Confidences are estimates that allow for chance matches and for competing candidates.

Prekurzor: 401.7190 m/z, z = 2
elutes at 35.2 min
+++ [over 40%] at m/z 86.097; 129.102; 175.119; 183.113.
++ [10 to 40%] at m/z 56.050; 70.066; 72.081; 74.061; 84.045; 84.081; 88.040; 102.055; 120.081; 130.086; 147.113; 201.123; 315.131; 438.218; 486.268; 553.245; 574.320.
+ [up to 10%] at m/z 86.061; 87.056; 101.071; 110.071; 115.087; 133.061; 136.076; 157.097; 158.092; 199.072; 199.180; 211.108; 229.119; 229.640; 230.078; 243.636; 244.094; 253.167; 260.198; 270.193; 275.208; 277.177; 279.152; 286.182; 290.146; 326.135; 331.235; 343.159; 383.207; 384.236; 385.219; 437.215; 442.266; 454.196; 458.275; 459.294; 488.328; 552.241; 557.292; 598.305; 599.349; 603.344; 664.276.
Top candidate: EVDQAIK (99%)
Mods: none
Chemical formula: C34H59N9O13
Calculated monoisotopic mass: 801.4232 Da
Error: +0.3 ppm
Cleavages seen: 5 of 6
Source protein: Thioredoxin-like protein 4B (TXNL4B, Q9NX01)
Residues: 13-19
Species: Homo sapiens
Neutral mass: 801.423 Da
Order taken from the database: E1-V2
Assigned peaks:
72.081  immonium V
84.045  immonium E-H2O
84.081  immonium K-NH3
86.097  immonium L/I
88.040  immonium D
101.071  immonium Q
102.055  a1
129.102  y1-H2O
130.086  y1-NH3
147.113  y1
201.123  a2
211.108  b2-H2O
229.119  b2
260.198  y2
279.152  y5-NH3^2
315.131  internal-DQA
326.135  b3-H2O
331.235  y3
442.266  y4-NH3
454.196  b4-H2O
459.294  y4
557.292  y5-NH3
574.320  y5

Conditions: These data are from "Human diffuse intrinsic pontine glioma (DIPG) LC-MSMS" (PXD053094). Derived from Homo sapiens. The proteins had been digested by trypsin. The peptide ions were fragmented by HCD; the mass spectrometer was Q Exactive HF.